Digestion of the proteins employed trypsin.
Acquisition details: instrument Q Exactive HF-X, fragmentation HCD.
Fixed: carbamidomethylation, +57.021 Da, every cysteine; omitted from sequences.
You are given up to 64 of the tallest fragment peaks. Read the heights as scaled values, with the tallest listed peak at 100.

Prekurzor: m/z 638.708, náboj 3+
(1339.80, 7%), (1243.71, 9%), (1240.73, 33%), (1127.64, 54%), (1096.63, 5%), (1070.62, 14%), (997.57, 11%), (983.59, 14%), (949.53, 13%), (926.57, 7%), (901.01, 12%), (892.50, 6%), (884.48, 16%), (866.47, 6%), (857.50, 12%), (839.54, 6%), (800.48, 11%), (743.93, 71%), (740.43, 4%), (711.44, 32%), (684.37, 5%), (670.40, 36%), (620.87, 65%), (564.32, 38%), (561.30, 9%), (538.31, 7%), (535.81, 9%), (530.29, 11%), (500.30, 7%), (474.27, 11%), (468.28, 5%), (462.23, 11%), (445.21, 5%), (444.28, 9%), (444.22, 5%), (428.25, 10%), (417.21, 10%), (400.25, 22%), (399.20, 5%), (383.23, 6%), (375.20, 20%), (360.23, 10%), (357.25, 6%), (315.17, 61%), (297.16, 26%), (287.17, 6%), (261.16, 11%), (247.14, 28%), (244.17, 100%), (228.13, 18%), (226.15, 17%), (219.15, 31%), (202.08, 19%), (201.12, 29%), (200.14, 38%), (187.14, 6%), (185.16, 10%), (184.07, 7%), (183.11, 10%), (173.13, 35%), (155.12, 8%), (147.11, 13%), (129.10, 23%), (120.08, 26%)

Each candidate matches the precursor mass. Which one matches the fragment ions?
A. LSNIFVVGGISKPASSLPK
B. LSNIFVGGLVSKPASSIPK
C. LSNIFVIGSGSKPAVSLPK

Candidate C.

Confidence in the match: confident
Peak annotations:
* 244.17 = y(2)
* 743.93 = y(15)++
* 620.87 = y(13)++
* 315.17 = b(3)
* 1127.64 = y(12)
* 200.14 = internal-NI-CO
* 564.32 = y(12)++
* 670.40 = y(14)++
* 173.13 = a(2)
* 1240.73 = y(13)
* 711.44 = y(7)
* 219.15 = internal-FV-CO
* 201.12 = b(2)
* 247.14 = internal-FV
* 297.16 = b(3)-H2O
* 120.08 = Imm-F
* 129.10 = y(1)-H2O
* 400.25 = a(4)
* 375.20 = internal-NIF
* 202.08 = internal-SN
* 228.13 = internal-NI
* 226.15 = y(2)-H2O
* 1070.62 = y(11)
* 983.59 = y(10)
* 147.11 = y(1)
* 857.50 = y(17)++
* 901.01 = y(18)++
* 474.27 = internal-NIFV
* 800.48 = y(16)++
* 462.23 = internal-SNIF
* 261.16 = internal-IF
* 360.23 = internal-IFV
* 428.25 = b(4)
* 183.11 = b(2)-H2O
* 444.28 = y(4)
* 535.81 = y(11)++
* 1339.80 = y(14)
* 184.07 = internal-SN-H2O
* 926.57 = y(9)
* 357.25 = y(3)
* 892.50 = y(18)-NH3++
* 287.17 = a(3)
* 839.54 = y(8)
* 468.28 = internal-PAVSL